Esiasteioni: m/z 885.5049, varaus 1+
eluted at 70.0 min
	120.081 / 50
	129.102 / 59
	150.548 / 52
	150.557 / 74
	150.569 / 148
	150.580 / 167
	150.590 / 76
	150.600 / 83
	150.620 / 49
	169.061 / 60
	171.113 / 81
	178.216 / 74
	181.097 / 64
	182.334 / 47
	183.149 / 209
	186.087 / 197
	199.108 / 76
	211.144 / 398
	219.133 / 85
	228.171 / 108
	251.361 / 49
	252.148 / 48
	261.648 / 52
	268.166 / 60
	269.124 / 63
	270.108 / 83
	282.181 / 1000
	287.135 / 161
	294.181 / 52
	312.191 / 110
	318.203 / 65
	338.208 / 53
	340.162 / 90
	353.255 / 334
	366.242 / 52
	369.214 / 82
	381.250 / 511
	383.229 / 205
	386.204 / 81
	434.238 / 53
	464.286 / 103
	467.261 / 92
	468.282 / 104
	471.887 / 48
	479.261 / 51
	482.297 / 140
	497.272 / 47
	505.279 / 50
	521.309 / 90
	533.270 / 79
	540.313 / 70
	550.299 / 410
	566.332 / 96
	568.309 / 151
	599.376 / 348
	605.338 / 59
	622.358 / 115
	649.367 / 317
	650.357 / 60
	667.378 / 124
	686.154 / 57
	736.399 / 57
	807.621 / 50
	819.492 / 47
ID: GQTPLAVSI
Certainty: firm
Monoisotopic mass: 884.4967 Da | Mass error: +1.0 ppm | Share of listed intensity explained: 51% | Cleavages seen: 5 of 8 | Organism: Homo sapiens
Peak labels:
219.133: y2
318.203: y3
599.376: y6
186.087: b2
287.135: b3
497.272: b5
568.309: b6
667.378: b7
479.261: b5-H2O
550.299: b6-H2O
649.367: b7-H2O
650.357: b7-NH3
736.399: b8-H2O
540.313: a6
282.181: int PLA
294.181: int TPL-H2O
312.191: int TPL
381.250: int PLAV
383.229: int TPLA
468.282: int PLAVS

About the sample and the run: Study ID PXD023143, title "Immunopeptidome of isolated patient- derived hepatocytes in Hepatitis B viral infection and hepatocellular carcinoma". Biological source: Homo sapiens. Recorded for this sample: extract: HLA-I bound peptides (immunoprecipitation). The peptides were not produced by a protease digestion step. Instrument and fragmentation method: Orbitrap Fusion Lumos, HCD.